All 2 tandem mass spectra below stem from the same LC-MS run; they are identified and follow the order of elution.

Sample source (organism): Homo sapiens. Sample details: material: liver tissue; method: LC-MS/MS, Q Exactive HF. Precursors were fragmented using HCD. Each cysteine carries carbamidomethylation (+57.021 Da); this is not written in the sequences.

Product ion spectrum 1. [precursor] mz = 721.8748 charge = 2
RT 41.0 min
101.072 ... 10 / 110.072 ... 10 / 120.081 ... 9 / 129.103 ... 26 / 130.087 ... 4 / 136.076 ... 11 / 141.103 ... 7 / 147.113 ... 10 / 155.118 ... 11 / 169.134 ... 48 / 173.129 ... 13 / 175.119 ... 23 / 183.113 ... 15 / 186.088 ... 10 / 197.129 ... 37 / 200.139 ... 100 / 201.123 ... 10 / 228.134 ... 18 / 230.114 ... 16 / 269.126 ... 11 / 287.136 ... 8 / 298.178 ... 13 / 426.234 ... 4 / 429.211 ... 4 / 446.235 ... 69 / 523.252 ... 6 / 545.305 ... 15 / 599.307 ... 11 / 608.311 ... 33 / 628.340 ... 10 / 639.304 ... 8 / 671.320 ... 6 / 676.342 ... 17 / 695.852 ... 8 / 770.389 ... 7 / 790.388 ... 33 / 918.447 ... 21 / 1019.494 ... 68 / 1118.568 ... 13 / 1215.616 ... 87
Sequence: NIPVTQNMVPSSR (near certain)
Mods: none; Precursor error: +0.2 ppm; Intensity explained: 81%; Order not shown by the fragments: N1-I2, P10-S12
Matched peaks: 101.072 Q immonium; 169.134 internal PV-CO; 173.129 internal VT-CO; 175.119 y1; 183.113 internal VT-H2O; 197.129 internal PV; 200.139 a2; 201.123 internal VT; 228.134 b2; 230.114 internal TQ; 298.178 internal PVT; 426.234 internal PVTQ; 429.211 y4-NH3; 446.235 y4; 545.305 y5; 599.307 y11-H2O 2+; 608.311 y11 2+; 671.320 internal PVTQNM; 676.342 y6; 790.388 y7; 918.447 y8; 1019.494 y9; 1118.568 y10; 1215.616 y11

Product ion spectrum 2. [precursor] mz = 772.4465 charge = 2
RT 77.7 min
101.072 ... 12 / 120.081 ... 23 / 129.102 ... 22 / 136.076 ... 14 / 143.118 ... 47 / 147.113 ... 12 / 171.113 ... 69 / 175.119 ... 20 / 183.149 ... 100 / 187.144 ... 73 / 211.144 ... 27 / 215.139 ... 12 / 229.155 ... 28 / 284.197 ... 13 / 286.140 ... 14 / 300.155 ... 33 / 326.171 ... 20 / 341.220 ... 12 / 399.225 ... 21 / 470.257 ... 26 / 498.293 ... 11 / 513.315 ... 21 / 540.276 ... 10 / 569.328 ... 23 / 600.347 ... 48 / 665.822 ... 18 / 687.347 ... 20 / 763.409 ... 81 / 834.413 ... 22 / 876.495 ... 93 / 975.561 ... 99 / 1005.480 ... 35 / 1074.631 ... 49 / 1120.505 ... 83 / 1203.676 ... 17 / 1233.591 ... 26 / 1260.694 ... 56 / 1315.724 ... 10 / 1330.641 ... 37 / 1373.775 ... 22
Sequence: AVLGEVVLYSGARPL (near certain)
Mods: none; Precursor error: +1.0 ppm; Intensity explained: 59%; Order not shown by the fragments: A1-V2, G11-R13, P14-L15
Matched peaks: 136.076 Y immonium; 143.118 a2; 171.113 b2; 211.144 y2-H2O; 229.155 y2; 284.197 b3; 286.140 internal GEV; 300.155 internal LGE; 341.220 b4; 399.225 internal VLGE; 470.257 b5; 513.315 y5; 569.328 b6; 600.347 y6; 763.409 y7; 876.495 y8; 975.561 y9; 1074.631 y10; 1203.676 y11; 1260.694 y12; 1373.775 y13